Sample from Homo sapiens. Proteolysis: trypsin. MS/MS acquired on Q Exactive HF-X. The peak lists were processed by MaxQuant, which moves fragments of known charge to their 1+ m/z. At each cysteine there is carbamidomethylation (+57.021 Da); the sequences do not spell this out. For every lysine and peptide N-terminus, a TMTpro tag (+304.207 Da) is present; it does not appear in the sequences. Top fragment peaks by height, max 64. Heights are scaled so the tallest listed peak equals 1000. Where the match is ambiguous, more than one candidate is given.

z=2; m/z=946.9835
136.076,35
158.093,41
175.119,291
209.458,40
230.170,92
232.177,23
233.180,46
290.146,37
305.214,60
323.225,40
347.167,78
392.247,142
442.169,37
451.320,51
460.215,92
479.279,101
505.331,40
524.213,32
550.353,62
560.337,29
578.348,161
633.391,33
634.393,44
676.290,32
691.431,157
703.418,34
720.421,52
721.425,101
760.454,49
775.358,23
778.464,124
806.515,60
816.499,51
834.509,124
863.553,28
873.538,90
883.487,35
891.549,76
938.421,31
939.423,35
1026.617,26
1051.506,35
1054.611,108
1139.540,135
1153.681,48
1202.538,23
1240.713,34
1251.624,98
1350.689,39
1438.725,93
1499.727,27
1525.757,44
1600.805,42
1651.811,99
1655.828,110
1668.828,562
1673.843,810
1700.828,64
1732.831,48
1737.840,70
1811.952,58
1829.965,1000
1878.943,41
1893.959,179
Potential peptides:
1) SSVISIYVSESM(ox)DR | 0.99
Modified residues: oxidation on M12
Chemical formula: C74[13C]7H134N18[15N]2O29S
Precursor error: +0.1 ppm
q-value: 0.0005
Species: Homo sapiens
Measured neutral mass: 1891.952 Da
Order not fixed by the main ion series: S11-M12
Peak assignments: 136.08 = Y immonium, 158.09 = y1-NH3+, 175.12 = y1+, 290.15 = y2+, 305.21 = whole tag, 392.25 = b1+, 460.22 = y4-CH4SO+, 479.28 = b2+, 524.21 = y4+, 550.35 = a3+, 560.34 = b3-H2O+, 578.35 = b3+, 676.29 = y6-CH4SO+, 691.43 = b4+, 760.45 = b5-H2O+, 775.36 = y7-CH4SO+, 778.46 = b5+, 863.55 = a6+, 873.54 = b6-H2O+, 891.55 = b6+, 938.42 = y8-CH4SO+, 939.42 = y8-CH4SO+ M+1, 1026.62 = a7+, 1051.51 = y9-CH4SO+, 1054.61 = b7+, 1153.68 = b8+, 1202.54 = y10+, 1240.71 = b9+, 1251.62 = y11-CH4SO+, 1350.69 = y12-CH4SO+, 1700.83 = b13-H2O+